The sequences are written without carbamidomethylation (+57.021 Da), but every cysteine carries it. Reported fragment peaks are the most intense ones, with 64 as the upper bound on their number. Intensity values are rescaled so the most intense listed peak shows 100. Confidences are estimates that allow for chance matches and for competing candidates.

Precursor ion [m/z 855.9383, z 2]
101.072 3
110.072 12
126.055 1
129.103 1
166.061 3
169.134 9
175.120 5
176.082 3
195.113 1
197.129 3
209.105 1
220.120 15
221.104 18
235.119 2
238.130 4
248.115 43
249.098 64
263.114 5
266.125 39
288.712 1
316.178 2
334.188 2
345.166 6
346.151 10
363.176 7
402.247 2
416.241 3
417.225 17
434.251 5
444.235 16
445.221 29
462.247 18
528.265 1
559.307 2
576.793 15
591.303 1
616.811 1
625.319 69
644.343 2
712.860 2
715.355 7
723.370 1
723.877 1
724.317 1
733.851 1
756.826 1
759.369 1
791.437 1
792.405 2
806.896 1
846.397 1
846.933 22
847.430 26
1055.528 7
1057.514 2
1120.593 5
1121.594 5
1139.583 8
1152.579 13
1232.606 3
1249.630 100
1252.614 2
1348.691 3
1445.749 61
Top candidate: QHPVPPPAQN[Deamidated]QNQVR
Confidence: likely
Close rivals: QHPVPPPAQNQ[Deamidated]NQVR [long shot]; QHPVPPPAQ[Deamidated]NQNQVR [long shot]; QHPVPPPAQNQN[Deamidated]QVR [long shot]
The fragments leave the site open.
Source protein: Zyxin (ZYX, Q15942)
Organism: Homo sapiens
Neutral mass: 1709.862 Da
Identified fragments (top candidate): 101.07 a1, 110.07 immonium H, 169.13 internal PV-CO, 175.12 y1, 195.11 internal PP, 197.13 internal PV, 235.12 internal HP, 238.13 a2, 248.12 b2-H2O, 249.10 b2-NH3, 266.13 b2, 334.19 internal HPV, 345.17 b3-H2O, 346.15 b3-NH3, 363.18 b3, 402.25 y3, 434.25 a4, 444.24 b4-H2O, 445.22 b4-NH3, 462.25 b4, 528.27 y9^2+, 559.31 b5, 576.79 y10^2+, 616.81 y11-NH3^2+, 625.32 y11^2+, 644.34 y5, 759.37 y6, 846.93 p-H2O^2+, 847.43 p-NH3^2+, 1055.53 y9, 1152.58 y10, 1232.61 y11-NH3, 1249.63 y11, 1348.69 y12, 1445.75 y13

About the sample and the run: Sample species: Homo sapiens. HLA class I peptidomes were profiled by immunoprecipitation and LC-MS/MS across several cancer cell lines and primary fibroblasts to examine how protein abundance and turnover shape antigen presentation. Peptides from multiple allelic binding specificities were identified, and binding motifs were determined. Recorded for this sample: material: cells; extract: HLA class I bound peptides (immunoprecipitation); fraction: SCX fraction 2. Fragmentation method: HCD.